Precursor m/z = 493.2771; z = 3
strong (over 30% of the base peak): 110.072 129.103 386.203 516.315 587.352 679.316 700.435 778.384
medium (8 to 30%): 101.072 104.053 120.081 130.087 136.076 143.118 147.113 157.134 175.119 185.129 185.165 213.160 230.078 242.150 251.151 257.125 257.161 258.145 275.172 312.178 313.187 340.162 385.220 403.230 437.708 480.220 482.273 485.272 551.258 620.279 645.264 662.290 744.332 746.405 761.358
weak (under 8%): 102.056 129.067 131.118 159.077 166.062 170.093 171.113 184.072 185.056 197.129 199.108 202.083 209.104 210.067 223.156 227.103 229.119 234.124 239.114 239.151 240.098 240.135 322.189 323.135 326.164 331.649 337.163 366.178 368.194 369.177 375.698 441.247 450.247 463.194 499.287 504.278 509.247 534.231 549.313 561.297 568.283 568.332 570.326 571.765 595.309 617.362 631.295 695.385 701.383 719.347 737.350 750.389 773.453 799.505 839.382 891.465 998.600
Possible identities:
#1 NDLHAQVLALQQK: almost certain
Modified residues: none
Mass error: +3.1 ppm
Matched intensity: 67%
From protein: Major antigen-like (LOC116302483, A0A6P8IMP2)
Location: 673-685
Ion assignments: 101.07 [immonium Q], 110.07 [immonium H], 129.10 [y1-H2O], 130.09 [y1-NH3], 147.11 [y1], 157.13 [internal LA-CO], 185.13 [internal LA], 185.17 [internal VL-CO], 202.08 [a2], 209.10 [internal HA], 213.16 [internal VL], 223.16 [internal LH-CO], 229.12 [internal DL], 230.08 [b2], 242.15 [internal LQ], 251.15 [internal LH], 257.13 [internal QQ], 257.16 [y2-H2O], 258.15 [y2-NH3], 275.17 [y2], 313.19 [internal ALQ], 322.19 [internal LHA], 331.65 [b6-NH3++], 337.16 [internal HAQ], 340.16 [b6++], 366.18 [internal DLH], 385.22 [y3-H2O], 386.20 [y3-NH3], 403.23 [y3], 441.25 [internal ALQQ], 450.25 [internal LHAQ], 463.19 [b4-NH3], 480.22 [b4], 499.29 [y4-NH3], 516.32 [y4], 534.23 [b5-NH3], 551.26 [b5], 568.33 [y10++], 570.33 [y5-NH3], 587.35 [y5], 662.29 [b6-NH3], 679.32 [b6], 700.44 [y6], 750.39 [a7], 761.36 [b7-NH3], 778.38 [b7], 799.51 [y7], 891.47 [b8], 998.60 [y9]

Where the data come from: In terms of species, the sample is from Actinia fragacea. The sample: extract: SDT buffer protein extract, trypsin digest. The peptides result from digestion with trypsin. Measured on Q Exactive HF (HCD).